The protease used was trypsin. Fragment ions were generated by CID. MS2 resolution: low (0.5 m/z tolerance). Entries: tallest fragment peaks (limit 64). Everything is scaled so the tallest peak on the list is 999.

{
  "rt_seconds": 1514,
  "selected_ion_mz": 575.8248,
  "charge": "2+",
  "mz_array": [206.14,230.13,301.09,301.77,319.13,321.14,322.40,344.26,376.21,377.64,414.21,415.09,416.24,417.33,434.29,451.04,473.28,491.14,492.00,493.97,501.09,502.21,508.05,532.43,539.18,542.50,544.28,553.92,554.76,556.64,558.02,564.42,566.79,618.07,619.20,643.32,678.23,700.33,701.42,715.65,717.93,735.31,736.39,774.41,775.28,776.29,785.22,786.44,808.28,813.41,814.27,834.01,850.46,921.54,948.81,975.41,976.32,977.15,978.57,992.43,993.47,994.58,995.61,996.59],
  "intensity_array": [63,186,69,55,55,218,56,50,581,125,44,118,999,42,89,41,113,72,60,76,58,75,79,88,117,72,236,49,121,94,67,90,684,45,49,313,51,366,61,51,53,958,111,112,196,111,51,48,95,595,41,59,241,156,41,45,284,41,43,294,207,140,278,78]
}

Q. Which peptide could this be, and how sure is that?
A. [+229.1629]-ADGVAGLYR, secure, 98%

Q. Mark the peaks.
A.
301.09 → b1
321.14 → y2-NH3
416.24 → b2
417.33 → b2 M+1
434.29 → y3-NH3
473.28 → b3
491.14 → y4-NH3
544.28 → a4
566.79 → parent-H2O 2+
643.32 → b5
700.33 → b6
701.42 → b6 M+1
735.31 → y7
736.39 → y7 M+1
813.41 → b7
814.27 → b7 M+1
850.46 → y8

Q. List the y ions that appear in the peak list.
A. y7 and y8.